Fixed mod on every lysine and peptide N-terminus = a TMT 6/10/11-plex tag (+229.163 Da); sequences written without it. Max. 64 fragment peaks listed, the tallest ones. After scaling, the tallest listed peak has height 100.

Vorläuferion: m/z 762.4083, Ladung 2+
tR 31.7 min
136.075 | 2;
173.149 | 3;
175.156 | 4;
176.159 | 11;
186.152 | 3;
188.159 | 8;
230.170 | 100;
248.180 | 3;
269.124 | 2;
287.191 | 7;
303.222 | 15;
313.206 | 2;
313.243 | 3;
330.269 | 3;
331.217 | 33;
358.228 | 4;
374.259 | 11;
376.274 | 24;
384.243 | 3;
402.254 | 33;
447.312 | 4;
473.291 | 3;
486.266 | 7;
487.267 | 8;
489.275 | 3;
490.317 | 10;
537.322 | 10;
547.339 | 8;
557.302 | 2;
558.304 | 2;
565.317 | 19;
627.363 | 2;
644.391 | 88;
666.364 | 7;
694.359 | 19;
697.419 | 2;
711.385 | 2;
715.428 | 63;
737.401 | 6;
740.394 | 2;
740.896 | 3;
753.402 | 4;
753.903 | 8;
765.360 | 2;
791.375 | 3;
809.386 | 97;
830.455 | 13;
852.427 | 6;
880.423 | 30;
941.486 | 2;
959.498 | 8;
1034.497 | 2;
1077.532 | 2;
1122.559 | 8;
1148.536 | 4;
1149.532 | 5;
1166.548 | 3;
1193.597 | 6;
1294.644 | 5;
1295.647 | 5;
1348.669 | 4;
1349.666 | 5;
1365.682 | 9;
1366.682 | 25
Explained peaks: y1 +K (376.274); y2 +N (490.317); y3 +G (547.339); y4 +P (644.391); y5 +A (715.428); y6 +D (830.455); y7 +E (959.498); y8 +Y (1122.559); y9 +A (1193.597); b1 +T (331.217); b2 +A (402.254); b3 +Y (565.317); b4 +E (694.359); b5 +D (809.386); b6 +A (880.423); b8 +PG (1034.497); b9 +N (1148.536); y2-NH3 (473.291); y4-NH3 (627.363); y7-H2O (941.486); b2-H2O (384.243); b5-H2O (791.375); a1 (303.222); a2 (374.259); a3 (537.322); a4 (666.364); a6 (852.427); precursor-H2O^2 (753.402); int(PGN) (269.124); immonium Y (136.075); intact tag (230.170); b9 isotope (1149.532)
Candidates, best first: {"TAYEDAPGNK": "99%"}
Chemical formula: C61[13C]8H108N14[15N]2O22
Precursor mass error: -0.8 ppm
Explained intensity: 80%
Backbone bonds with an ion: 9 of 9
Residues the ladder does not order: none

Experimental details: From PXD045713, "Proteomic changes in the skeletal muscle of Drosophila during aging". Sampled organism(s): Drosophila melanogaster. The digest was prepared with trypsin. Instrument: Orbitrap Fusion (fragmentation by HCD).